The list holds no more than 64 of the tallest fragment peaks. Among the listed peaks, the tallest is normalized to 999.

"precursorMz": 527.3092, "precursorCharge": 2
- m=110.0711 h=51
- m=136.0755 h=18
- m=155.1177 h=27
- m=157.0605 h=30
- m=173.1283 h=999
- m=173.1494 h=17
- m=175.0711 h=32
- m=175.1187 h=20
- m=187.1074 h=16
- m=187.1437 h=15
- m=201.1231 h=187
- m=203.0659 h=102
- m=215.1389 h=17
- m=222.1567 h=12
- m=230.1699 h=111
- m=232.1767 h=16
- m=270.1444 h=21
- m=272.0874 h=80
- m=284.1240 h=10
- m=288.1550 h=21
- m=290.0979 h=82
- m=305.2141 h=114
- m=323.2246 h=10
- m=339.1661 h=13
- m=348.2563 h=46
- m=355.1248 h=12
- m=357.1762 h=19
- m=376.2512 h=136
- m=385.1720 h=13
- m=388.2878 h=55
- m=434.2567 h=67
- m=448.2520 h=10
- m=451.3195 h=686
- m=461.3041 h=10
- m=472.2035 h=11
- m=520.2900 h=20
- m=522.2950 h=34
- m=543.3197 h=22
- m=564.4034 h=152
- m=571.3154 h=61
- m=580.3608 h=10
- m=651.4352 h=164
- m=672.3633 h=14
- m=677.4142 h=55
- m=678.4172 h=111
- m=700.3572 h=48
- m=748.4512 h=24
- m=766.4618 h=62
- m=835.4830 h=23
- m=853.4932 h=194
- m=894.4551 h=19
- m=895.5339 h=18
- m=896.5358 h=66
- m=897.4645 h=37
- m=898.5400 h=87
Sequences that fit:
1. TVSDSIK(+304.21) 99%
Mass error: +0.0 ppm; Matched intensity: 69%; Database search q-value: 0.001; Observed mass: 1052.604 Da
Assignments:
- 173.1283: a2
- 175.0711: internal SD-CO
- 187.1074: internal VS
- 201.1231: b2
- 203.0659: internal SD
- 270.1444: b3-H2O
- 272.0874: internal SDS-H2O
- 288.1550: b3
- 290.0979: internal SDS
- 305.2141: cleaved tag
- 385.1720: b4-H2O
- 451.3195: y1
- 472.2035: b5-H2O
- 564.4034: y2
- 651.4352: y3
- 748.4512: y4-H2O
- 766.4618: y4
- 835.4830: y5-H2O
- 853.4932: y5

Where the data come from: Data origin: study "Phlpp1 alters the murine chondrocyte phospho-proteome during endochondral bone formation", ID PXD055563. The sample comes from Mus musculus. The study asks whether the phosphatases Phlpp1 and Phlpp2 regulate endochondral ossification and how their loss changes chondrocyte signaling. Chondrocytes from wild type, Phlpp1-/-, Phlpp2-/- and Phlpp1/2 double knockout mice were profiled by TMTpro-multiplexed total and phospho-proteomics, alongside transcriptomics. Sample conditions: material: chondrocytes; extract: total protein (unenriched); fraction: 03. Digest: trypsin. Acquired on Orbitrap Fusion Lumos.